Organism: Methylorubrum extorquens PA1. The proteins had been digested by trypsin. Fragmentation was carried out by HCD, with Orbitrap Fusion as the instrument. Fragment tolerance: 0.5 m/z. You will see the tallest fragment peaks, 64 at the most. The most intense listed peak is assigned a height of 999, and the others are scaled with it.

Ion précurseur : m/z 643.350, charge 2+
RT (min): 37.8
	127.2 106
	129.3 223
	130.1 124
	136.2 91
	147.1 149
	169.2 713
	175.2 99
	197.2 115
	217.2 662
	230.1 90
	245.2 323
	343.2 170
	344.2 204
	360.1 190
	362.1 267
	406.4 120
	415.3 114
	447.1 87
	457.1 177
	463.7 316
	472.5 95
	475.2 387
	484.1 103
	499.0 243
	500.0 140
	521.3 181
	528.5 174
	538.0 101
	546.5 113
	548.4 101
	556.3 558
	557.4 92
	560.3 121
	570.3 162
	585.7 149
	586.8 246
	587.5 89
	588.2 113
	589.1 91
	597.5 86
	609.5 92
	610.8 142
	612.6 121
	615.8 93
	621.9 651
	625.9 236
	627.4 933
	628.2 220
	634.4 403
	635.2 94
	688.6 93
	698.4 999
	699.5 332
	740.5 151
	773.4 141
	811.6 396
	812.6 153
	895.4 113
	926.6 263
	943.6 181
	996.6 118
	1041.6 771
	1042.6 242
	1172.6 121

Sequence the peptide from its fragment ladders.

The precursor ion (m/z 643.350, charge 2+) has a neutral mass of 1284.685 Da.

From a start of water plus a proton (19.018), the y ions read from the C-terminal end:
y1 147.1: +128.1 = K/Q
y3 343.2: +196.1 = a gap, perhaps P + V
y5 556.3: +213.1 = a gap, perhaps G + R, or N + V
y6 627.4: +71.1 = A
y7 698.4: +71.0 = A
y8 811.6: +113.2 = L/I
y9 926.6: +115.0 = D
y10 1041.6: +115.0 = D
y11 1172.6: +131.0 = M
From: last y ion; to: whole peptide (MH+); difference: 113.1 = L/I

With a proton (1.007) as the starting point, the b ladder from the N-terminus reads:
b2 245.2: +244.2 = a gap, perhaps D + E, or F + P, or L/I + M, or M(+15.99) + P
b3 360.1: +114.9 = D
b4 475.2: +115.1 = D
b5 588.2: +113.0 = L/I
b(n) 943.6: +355.4 = a stretch that the mass alone does not identify
Delta (MH+ - H2O - last b): 324.1 = a stretch that the mass alone does not identify

These singly charged ions give only part of the sequence: LMDDLAA[213.1][196.1](K/Q). Each L may be isoleucine.

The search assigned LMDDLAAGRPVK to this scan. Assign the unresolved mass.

213.1: GR, 213.123 by calculation
196.1: PV, 196.121 by calculation
The whole peptide comes to 1284.686 Da, against 1284.685 measured.

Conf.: almost certain
Peak assignments: 147.1 (y1) | 217.2 (a2) | 245.2 (b2) | 343.2 (y3) | 360.1 (b3) | 406.4 (y8++) | 447.1 (a4) | 463.7 (y9++) | 475.2 (b4) | 556.3 (y5) | 557.4 (y5 13C) | 560.3 (a5) | 570.3 (b5-H2O) | 586.8 (y11++) | 588.2 (b5) | 627.4 (y6) | 634.4 (p-H2O++) | 698.4 (y7) | 699.5 (y7 13C) | 811.6 (y8) | 812.6 (y8 13C) | 926.6 (y9) | 943.6 (b9) | 1041.6 (y10) | 1042.6 (y10 13C) | 1172.6 (y11)